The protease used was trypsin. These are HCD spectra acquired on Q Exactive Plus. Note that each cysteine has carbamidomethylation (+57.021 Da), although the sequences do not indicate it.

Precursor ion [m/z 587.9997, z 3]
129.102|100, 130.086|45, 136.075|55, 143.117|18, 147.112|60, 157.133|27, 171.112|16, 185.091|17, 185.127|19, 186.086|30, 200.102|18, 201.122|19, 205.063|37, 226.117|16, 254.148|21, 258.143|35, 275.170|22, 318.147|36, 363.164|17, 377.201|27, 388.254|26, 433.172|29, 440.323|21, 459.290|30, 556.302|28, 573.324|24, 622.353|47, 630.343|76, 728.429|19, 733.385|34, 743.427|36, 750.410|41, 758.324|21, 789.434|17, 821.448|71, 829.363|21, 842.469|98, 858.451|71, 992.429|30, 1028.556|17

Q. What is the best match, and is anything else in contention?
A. KVVISGSGNVAQYALQK
Est. probability: 99%
Other candidates: none close

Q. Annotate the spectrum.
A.
129.102	y1-H2O
130.086	y1-NH3
136.075	imm Y
143.117	internal-VA-CO
147.112	y1
157.133	internal-AL-CO
171.112	internal-VA
185.127	internal-AL
200.102	internal-AQ
201.122	internal-IS
258.143	y2-NH3
275.170	y2
363.164	internal-AQY
388.254	y3
440.323	b4
459.290	y4
622.353	y5
728.429	b8
733.385	y6-NH3
750.410	y6
821.448	y7
842.469	b9

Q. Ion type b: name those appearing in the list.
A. b4, b8 and b9.

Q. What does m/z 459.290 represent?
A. For m/z 459.290, the assignment is y4: the last 4 residues (ALQK), charge 1+.

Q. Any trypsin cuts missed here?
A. The count is 1, after K1.